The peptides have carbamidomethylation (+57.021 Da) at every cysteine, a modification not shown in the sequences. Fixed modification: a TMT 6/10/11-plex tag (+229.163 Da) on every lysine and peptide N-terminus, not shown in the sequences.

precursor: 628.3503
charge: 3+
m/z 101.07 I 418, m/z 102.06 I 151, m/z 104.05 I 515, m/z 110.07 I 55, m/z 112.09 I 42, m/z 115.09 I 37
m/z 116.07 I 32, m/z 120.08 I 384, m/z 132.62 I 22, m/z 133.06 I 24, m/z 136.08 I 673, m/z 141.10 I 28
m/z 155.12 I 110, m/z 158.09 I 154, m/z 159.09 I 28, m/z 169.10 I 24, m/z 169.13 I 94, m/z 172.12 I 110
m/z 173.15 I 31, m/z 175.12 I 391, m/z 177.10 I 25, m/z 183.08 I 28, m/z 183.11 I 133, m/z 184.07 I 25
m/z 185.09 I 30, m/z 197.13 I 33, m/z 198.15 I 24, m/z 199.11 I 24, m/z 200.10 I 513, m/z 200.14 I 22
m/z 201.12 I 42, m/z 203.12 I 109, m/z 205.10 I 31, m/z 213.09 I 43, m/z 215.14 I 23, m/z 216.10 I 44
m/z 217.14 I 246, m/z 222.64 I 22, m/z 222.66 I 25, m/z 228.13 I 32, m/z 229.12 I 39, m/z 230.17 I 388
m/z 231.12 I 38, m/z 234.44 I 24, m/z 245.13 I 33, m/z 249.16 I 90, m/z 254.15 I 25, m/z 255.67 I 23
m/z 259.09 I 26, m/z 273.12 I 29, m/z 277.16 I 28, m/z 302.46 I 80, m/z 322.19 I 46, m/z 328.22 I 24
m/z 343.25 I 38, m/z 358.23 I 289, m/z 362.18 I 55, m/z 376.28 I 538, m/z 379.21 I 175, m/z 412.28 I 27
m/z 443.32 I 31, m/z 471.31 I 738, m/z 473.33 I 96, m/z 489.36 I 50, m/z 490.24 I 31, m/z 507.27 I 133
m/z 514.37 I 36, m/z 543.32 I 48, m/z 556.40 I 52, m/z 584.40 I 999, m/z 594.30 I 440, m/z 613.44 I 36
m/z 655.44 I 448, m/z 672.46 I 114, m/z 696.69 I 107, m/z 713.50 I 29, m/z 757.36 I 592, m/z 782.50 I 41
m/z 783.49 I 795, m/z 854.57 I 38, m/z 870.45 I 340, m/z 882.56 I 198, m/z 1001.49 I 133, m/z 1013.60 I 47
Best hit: QLIAQVMLYSQGFR
Confidence: 99%
Alternative assignments: -
Modifications: only the fixed ones | Bond coverage: 13 of 13 | Species: Homo sapiens | Order not shown by the fragments: none
Annotated peaks: 175.12 -> y1 | 322.19 -> y2 | 379.21 -> y3 | 507.27 -> y4 | 594.30 -> y5 | 757.36 -> y6 | 870.45 -> y7 | 1001.49 -> y8 | 358.23 -> b1 | 471.31 -> b2 | 584.40 -> b3 | 655.44 -> b4 | 783.49 -> b5 | 882.56 -> b6 | 1013.60 -> b7 | 158.09 -> y1-NH3 | 362.18 -> y3-NH3 | 490.24 -> y4-NH3 | 443.32 -> a2 | 556.40 -> a3 | 854.57 -> a6 | 177.10 -> internal-GF-CO | 200.10 -> internal-AQ | 200.14 -> internal-QV-CO | 203.12 -> internal-VM-CO | 205.10 -> internal-GF | 216.10 -> internal-SQ | 217.14 -> internal-ML-CO | 228.13 -> internal-QV | 231.12 -> internal-VM | 245.13 -> internal-ML | 249.16 -> internal-LY-CO | 273.12 -> internal-SQG | 277.16 -> internal-LY | 101.07 -> Imm-Q | 104.05 -> Imm-M | 112.09 -> Imm-R-NH3 | 120.08 -> Imm-F | 136.08 -> Imm-Y | 230.17 -> cleaved tag

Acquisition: The sample was prepared from Homo sapiens. The sample: strain: MCF-7; material: cells; mixed conditions: estrogen; estrogen plus rapamycin. These spectra were measured on Q Exactive.